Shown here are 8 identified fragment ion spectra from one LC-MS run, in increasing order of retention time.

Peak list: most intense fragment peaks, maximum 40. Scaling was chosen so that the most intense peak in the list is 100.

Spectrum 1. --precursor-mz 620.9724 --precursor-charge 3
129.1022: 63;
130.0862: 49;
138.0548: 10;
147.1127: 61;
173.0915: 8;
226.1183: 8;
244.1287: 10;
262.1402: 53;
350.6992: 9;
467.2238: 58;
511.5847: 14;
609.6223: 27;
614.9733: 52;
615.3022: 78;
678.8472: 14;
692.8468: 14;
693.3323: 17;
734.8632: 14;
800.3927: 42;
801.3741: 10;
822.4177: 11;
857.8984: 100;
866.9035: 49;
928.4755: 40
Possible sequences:
1) LTDREIAEGRNETNDK | 90%
Modifications: none
Calculated monoisotopic mass: 1859.8973 Da
Bonds covered: 4 of 15
Peak annotations:
147.1127  y1
262.1402  y2
467.2238  y8^2
928.4755  b8
692.8468  b12^2
800.3927  b14^2
857.8984  b15^2
129.1022  y1-H2O
130.0862  y1-NH3
244.1287  y2-H2O
734.8632  b13-NH3^2
614.9733  precursor-H2O^3
615.3022  precursor-H2O^3+i

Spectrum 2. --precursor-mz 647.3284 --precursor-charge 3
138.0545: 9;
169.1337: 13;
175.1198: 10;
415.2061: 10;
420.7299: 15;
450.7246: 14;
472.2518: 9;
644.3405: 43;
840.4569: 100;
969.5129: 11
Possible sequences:
1) TTKTPADNAAEPVATPAER | 90%
Modifications: none
Calculated monoisotopic mass: 1938.9647 Da
Bonds covered: 7 of 18
Peak annotations:
175.1198  y1
472.2518  y4
644.3405  y6
840.4569  y8
420.7299  y8^2
969.5129  y9
415.2061  b8^2
450.7246  b9^2

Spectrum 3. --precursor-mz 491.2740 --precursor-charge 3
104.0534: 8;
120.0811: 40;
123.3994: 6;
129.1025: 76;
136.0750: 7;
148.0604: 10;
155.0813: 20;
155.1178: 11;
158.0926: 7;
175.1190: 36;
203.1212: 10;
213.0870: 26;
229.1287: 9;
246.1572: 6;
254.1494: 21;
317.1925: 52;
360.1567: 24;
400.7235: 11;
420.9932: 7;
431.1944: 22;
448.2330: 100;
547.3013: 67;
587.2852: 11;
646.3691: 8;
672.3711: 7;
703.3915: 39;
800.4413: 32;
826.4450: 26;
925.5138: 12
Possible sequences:
1) LKPDFAPGVVMAAR | 95%
Modifications: none
Calculated monoisotopic mass: 1470.8017 Da
Bonds covered: 8 of 13
Peak annotations:
175.1190  y1
246.1572  y2
317.1925  y3
448.2330  y4
547.3013  y5
646.3691  y6
703.3915  y7
800.4413  y8
400.7235  y8^2
672.3711  b6
826.4450  b8
925.5138  b9
158.0926  y1-NH3
229.1287  y2-NH3
155.0813  PG internal
213.0870  PD internal
254.1494  PGV internal
360.1567  PDF internal
431.1944  PDFA internal
104.0534  imm M
120.0811  imm F

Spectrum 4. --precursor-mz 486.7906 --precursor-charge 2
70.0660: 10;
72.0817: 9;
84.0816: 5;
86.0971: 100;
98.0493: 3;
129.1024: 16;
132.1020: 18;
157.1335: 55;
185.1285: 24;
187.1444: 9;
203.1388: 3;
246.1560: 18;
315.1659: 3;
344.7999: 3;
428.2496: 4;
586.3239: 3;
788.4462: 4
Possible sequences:
1) ALADKISAAL | 90%
Modifications: none
Calculated monoisotopic mass: 971.5651 Da
Bonds covered: 3 of 9
Peak annotations:
132.1020  y1
203.1388  y2
788.4462  y8
185.1285  b2
157.1335  a2
315.1659  ADK internal
428.2496  LADK internal
84.0816  imm K-NH3
86.0971  imm L/I

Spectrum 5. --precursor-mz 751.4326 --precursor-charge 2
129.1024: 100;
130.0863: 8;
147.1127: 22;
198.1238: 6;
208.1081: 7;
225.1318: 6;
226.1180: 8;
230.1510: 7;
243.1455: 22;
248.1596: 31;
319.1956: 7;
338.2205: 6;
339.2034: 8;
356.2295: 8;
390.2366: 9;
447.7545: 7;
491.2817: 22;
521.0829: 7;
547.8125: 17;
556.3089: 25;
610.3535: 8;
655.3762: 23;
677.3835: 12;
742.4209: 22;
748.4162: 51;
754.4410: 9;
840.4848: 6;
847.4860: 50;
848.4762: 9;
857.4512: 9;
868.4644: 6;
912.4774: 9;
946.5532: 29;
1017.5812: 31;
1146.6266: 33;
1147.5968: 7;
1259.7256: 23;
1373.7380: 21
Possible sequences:
1) KNLEAVVASVTAATK | 99%
Modifications: none
Calculated monoisotopic mass: 1500.8512 Da
Bonds covered: 13 of 14
Peak annotations:
147.1127  y1
248.1596  y2
319.1956  y3
390.2366  y4
491.2817  y5
677.3835  y7
748.4162  y8
847.4860  y9
946.5532  y10
1017.5812  y11
1146.6266  y12
1259.7256  y13
1373.7380  y14
243.1455  b2
356.2295  b3
556.3089  b5
655.3762  b6
754.4410  b7
129.1024  y1-H2O
130.0863  y1-NH3
230.1510  y2-H2O
225.1318  b2-H2O
226.1180  b2-NH3
338.2205  b3-H2O
339.2034  b3-NH3
447.7545  b9-H2O^2
547.8125  b11-H2O^2
742.4209  precursor-H2O^2

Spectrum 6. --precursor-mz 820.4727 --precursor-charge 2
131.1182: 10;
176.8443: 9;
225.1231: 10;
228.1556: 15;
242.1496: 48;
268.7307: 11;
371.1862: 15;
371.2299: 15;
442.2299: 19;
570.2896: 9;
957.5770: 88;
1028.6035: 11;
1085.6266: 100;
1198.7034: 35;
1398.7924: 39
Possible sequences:
1) LQAEIGAPIVTTVATR | 90%
Modifications: none
Calculated monoisotopic mass: 1638.9305 Da
Bonds covered: 5 of 15
Peak annotations:
957.5770  y9
1028.6035  y10
1085.6266  y11
1198.7034  y12
1398.7924  y14
242.1496  b2
442.2299  b4
225.1231  b2-NH3

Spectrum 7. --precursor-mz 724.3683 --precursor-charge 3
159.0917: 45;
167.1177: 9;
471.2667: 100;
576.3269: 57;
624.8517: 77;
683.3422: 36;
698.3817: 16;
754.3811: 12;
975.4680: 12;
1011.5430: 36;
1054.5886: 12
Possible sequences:
1) ERIEAVIAEWGYAPDPQAR | 90%
Modifications: none
Calculated monoisotopic mass: 2170.0807 Da
Bonds covered: 5 of 18
Peak annotations:
471.2667  y4
683.3422  y6
754.3811  y7
698.3817  b6
1011.5430  b9
159.0917  imm W

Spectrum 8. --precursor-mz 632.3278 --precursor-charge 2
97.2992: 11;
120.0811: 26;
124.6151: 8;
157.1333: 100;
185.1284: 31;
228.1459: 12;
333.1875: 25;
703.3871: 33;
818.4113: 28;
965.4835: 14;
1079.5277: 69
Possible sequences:
1) ALGGFDAWITGR | 90%
Modifications: none
Calculated monoisotopic mass: 1262.6408 Da
Bonds covered: 5 of 11
Peak annotations:
333.1875  y3
703.3871  y6
818.4113  y7
965.4835  y8
1079.5277  y10
185.1284  b2
157.1333  a2
120.0811  imm F

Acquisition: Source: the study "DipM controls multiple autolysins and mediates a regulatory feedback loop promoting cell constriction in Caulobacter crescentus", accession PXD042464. Biological source: Caulobacter vibrioides. The sample: strain: NA1000 derivative; material: cells; extract: anti-FLAG co-immunoprecipitation after formaldehyde crosslinking. The peptides come from proteins digested with trypsin. Tandem mass spectra were obtained on Q Exactive Plus by means of HCD fragmentation.